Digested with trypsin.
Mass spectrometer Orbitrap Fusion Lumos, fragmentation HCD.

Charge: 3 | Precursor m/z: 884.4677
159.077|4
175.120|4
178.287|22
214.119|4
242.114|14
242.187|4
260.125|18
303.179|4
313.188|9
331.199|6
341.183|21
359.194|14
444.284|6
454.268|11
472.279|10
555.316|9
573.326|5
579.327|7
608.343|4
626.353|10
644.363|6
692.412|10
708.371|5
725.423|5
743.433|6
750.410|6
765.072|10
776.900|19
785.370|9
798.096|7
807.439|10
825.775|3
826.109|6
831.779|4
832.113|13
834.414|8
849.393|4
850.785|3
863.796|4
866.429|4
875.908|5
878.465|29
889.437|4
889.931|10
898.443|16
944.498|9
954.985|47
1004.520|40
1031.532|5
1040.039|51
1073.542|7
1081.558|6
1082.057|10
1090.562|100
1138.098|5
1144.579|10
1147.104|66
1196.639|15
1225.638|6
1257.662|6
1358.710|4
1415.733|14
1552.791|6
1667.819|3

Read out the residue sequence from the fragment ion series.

Precursor record: m/z 884.4677 | charge 3+ | neutral mass 2650.381 Da.

The y-ion series, read from the C-terminus, with a start of 19.018 (water plus a proton):
y1 175.120: +156.102 = R
y ion 303.179: +128.059 = a gap consistent with Q, or A + G
y ion 579.327: +276.148 = a gap consistent with L/I + Y
y ion 692.412: +113.085 = L/I
y ion 807.439: +115.027 = D
y ion 944.498: +137.059 = H
y ion 1073.542: +129.044 = E
y ion 1144.579: +71.037 = A
y ion 1257.662: +113.083 = L/I
y ion 1358.710: +101.048 = T
y ion 1415.733: +57.023 = G
y ion 1552.791: +137.058 = H
y ion 1667.819: +115.028 = D
Delta mass, final y ion to intact peptide (MH+): 983.57 = a stretch of undetermined residues

We read the b series from the N-terminus, starting from a proton (1.007):
b2 159.077: +158.070 = a gap consistent with A + S, or G + T
b3 260.125: +101.048 = T
b4 359.194: +99.069 = V
b5 472.279: +113.085 = L/I
b6 573.326: +101.047 = T
b7 644.363: +71.037 = A
b8 743.433: +99.070 = V

Joining the ladders at b 743.433 and y 1667.819: 241.14 = a gap consistent with L/I + Q

Together the steps give [158.070]TVLTAV[241.14]DHGTLAEHDL[276.148][128.059]R, with each open stretch written as its mass. L is written for L/I.

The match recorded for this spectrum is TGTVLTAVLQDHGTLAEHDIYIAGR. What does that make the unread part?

TG accounts for the 158.070 gap (calc. 158.069).
LQ accounts for the 241.14 gap (calc. 241.143).
YI accounts for the 276.148 gap (calc. 276.147).
AG accounts for the 128.059 gap (calc. 128.059).
The whole peptide comes to 2650.371 Da, against 2650.381 measured.

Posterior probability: 0.99
Interpreted peaks:
ion	m/z
b2	159.08
y1	175.12
b3-H2O	242.11
b3	260.13
y3	303.18
a4	331.20
b4-H2O	341.18
b4	359.19
a5	444.28
b5-H2O	454.27
b5	472.28
b6-H2O	555.32
b6	573.33
y5	579.33
b7-H2O	626.35
b7	644.36
y6	692.41
y13++	708.37
b8-H2O	725.42
b8	743.43
y14++	776.90
y22+++	798.10
y7	807.44
y23+++	831.78
y15++	834.41
y24+++	850.79
prec-H2O+++	878.47
y16-H2O++	889.44
y16-NH3++	889.93
y16++	898.44
y8	944.50
y17++	954.99
y18++	1004.52
y19-NH3++	1031.53
y19++	1040.04
y9	1073.54
y20-H2O++	1081.56
y20-NH3++	1082.06
y20++	1090.56
y21-H2O++	1138.10
y10	1144.58
y21++	1147.10
y22++	1196.64
y11	1257.66
y12	1358.71
y13	1415.73
y14	1552.79
y15	1667.82